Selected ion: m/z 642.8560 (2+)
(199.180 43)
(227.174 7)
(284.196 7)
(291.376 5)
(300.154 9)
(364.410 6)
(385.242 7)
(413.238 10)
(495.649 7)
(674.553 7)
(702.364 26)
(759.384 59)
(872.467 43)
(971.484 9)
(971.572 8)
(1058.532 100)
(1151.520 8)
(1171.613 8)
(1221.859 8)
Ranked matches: {"ILGELGPSELEK": "very strong, 99%"}
PTMs: none
Chemical formula: C57H97N13O20
Precursor mass error: +0.1 ppm
Protein's organism: Spironucleus salmonicida
Neutral mass: 1283.697 Da
Residues the ladder does not order: P7-K12
Ions assigned:
a2 199.180
b2 227.174
b3 284.196
int. LGE 300.154
a4 385.242
b4 413.238
y6 702.364
y7 759.384
y8 872.467
y10 1058.532
y11 1171.613

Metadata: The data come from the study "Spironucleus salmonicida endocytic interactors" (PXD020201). The sample was taken from Spironucleus salmonicida. Peptides were generated by digestion with trypsin. Instrument = Orbitrap Fusion Lumos.